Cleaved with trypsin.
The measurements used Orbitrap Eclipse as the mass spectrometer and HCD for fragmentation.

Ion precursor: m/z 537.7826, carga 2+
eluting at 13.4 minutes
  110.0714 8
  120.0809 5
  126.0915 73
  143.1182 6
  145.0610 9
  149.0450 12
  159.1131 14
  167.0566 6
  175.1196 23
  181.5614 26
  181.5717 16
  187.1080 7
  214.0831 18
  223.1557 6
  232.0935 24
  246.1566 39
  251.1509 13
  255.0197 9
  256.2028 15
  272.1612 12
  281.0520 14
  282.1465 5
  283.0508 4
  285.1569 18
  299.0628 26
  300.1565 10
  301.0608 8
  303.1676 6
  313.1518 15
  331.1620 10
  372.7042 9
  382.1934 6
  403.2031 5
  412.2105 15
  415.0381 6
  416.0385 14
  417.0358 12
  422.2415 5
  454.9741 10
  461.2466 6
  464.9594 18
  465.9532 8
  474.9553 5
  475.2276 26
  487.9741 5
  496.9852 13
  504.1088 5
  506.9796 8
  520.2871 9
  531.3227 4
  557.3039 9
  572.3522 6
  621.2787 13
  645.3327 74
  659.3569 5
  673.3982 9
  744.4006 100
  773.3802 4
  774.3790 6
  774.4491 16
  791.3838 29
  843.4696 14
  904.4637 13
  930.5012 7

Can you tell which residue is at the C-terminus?
Arginine [R].

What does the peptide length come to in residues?
It contains 10 residues.

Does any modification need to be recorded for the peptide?
Yes, namely acetylation on K6.

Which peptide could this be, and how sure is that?
SGSVVK(+42.01)NDAR 99%

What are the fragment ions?
126.0915 is imm K(ac)-NH3; 143.1182 is imm K(ac); 145.0610 is b2; 175.1196 is y1; 214.0831 is b3-H2O; 232.0935 is b3; 246.1566 is y2; 303.1676 is a4; 313.1518 is b4-H2O; 331.1620 is b4; 372.7042 is y6++; 422.2415 is y7++; 475.2276 is y4; 645.3327 is y5; 744.4006 is y6; 843.4696 is y7; 930.5012 is y8

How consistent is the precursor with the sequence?
The error is +3.8 ppm relative to the theoretical m/z of 537.7805.

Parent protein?
Uncharacterized protein YNR040W (YNR040W, P53736), residues 198 to 207.

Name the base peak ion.
The peak at m/z 744.4006 is assigned to y6, which represents the last 6 residues (VKNDAR), charge 1+.